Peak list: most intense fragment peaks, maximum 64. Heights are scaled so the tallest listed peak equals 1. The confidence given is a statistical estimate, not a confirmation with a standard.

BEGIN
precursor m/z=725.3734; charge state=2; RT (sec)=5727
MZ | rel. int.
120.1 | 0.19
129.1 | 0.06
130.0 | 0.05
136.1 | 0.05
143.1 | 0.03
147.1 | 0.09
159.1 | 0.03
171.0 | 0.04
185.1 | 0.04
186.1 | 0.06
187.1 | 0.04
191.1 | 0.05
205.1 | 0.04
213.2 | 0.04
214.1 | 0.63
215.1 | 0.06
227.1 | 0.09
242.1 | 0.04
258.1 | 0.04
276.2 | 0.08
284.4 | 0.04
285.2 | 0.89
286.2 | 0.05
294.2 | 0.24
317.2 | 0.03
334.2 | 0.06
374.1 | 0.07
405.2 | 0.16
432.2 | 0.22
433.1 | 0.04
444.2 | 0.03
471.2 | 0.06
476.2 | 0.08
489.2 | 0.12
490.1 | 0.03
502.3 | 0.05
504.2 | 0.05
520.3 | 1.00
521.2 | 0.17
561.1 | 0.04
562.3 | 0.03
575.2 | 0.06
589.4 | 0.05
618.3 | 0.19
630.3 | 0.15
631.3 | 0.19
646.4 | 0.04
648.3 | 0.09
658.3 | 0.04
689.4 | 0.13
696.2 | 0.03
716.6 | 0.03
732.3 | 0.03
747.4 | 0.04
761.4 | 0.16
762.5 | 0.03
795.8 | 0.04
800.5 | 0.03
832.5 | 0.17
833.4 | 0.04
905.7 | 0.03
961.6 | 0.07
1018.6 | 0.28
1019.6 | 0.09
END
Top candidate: (carb)-AVAFGEALQPEFK (90%)
Theoretical neutral mass: 1448.7300 Da
Matched intensity: 79%
Bonds covered: 10 of 12
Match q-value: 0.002
Measured neutral mass: 1448.732 Da
Order not shown by the fragments: A1-V2, P10-E11
Ion assignments: {"120.1": "immonium F", "129.1": "y1-H2O", "147.1": "y1", "186.1": "a2", "214.1": "b2", "276.2": "y2-H2O", "285.2": "b3", "294.2": "y2", "405.2": "y3-H2O", "432.2": "b4", "433.1": "b4 iso1", "471.2": "b5-H2O", "489.2": "b5", "490.1": "b5 iso1", "502.3": "y4-H2O", "520.3": "y4", "521.2": "y4 iso1", "618.3": "b6", "630.3": "y5-H2O", "631.3": "y5-NH3", "648.3": "y5", "689.4": "b7", "761.4": "y6", "762.5": "y6 iso1", "832.5": "y7", "833.4": "y7 iso1", "961.6": "y8", "1018.6": "y9", "1019.6": "y9 iso1"}

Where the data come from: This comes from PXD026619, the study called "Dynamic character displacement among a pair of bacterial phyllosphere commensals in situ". Species listed for the study: Rhizobium sp. Leaf68 and Sphingomonas sp. Leaf257. The proteins had been digested by trypsin. Which instrument and fragmentation? Orbitrap Fusion and HCD. The fragment scans are low resolution (about ±0.5 m/z).